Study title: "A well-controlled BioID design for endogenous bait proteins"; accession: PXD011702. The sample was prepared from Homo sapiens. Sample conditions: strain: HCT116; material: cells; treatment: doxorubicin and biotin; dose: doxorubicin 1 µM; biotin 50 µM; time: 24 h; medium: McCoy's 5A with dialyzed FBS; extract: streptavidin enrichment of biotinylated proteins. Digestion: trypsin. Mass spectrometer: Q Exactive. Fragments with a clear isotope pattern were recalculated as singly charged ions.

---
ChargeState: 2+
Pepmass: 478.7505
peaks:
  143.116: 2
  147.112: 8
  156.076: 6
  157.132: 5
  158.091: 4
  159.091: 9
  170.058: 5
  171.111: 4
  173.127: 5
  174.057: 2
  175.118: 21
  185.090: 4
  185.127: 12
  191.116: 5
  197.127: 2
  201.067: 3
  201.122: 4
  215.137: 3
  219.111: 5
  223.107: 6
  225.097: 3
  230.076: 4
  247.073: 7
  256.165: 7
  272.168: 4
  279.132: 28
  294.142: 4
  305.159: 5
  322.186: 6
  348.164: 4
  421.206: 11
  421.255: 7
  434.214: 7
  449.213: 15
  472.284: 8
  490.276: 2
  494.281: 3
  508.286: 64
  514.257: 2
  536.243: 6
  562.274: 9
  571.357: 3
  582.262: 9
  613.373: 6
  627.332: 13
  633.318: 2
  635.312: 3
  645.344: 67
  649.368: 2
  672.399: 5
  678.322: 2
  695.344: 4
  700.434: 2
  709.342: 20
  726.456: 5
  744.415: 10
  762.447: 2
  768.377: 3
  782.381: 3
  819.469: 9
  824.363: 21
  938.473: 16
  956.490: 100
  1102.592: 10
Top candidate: (-17.03)-QTVHSVFR (secure, 99%)
PTMs: cyclisation to pyroglutamate on the N-terminus
Formula: C43H65N13O12
Calculated monoisotopic mass: 955.4876 Da
Error: -1.2 ppm
Matched intensity: 53%
Cleavages seen: 6 of 7
Protein: ATP-binding cassette sub-family D member 3 (ABCD3, P28288)
Taxon: Homo sapiens
Order not shown by the fragments: Q1-T2
Identified fragments: {"175.118": "y1", "322.186": "y2", "421.255": "y3", "508.286": "y4", "645.344": "y5", "744.415": "y6", "449.213": "b4", "536.243": "b5", "635.312": "b6", "782.381": "b7", "158.091": "y1-NH3", "305.159": "y2-NH3", "490.276": "y4-H2O", "627.332": "y5-H2O", "294.142": "b3-H2O", "185.090": "a2", "956.490": "precursor"}